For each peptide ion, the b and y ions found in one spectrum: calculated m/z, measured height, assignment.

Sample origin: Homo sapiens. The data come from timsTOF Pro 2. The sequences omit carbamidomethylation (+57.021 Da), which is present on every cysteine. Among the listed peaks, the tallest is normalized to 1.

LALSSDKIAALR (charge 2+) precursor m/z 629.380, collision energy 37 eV
288.203;0.83 y2
359.240;0.44 y3
430.277;0.55 y4
472.277;0.14 b5
543.361;0.89 y5
587.304;0.27 b6
671.456;0.68 y6
715.398;0.32 b7
786.483;0.49 y7
828.483;0.45 b8
873.515;0.52 y8
899.520;0.24 b9
960.547;1.00 y9
970.557;0.17 b10
1073.631;0.52 y10
1083.641;0.35 b11
1144.668;0.13 y11

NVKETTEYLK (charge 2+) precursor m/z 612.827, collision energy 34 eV
260.197;0.43 y2
423.260;0.70 y3
471.256;0.94 b4
653.350;0.45 y5
754.398;0.35 y6
802.394;0.46 b7
883.441;0.68 y7
965.457;0.98 b8
1011.536;0.66 y8
1078.542;1.00 b9
1110.604;0.97 y9

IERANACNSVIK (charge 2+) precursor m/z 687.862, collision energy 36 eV
260.197;0.67 y2
399.235;0.60 b3
584.315;0.84 b5
655.352;1.00 b6
720.371;0.12 y6
815.383;0.44 b7
929.426;0.49 b8
1016.458;0.48 b9
1115.526;0.26 b10
1228.610;0.82 b11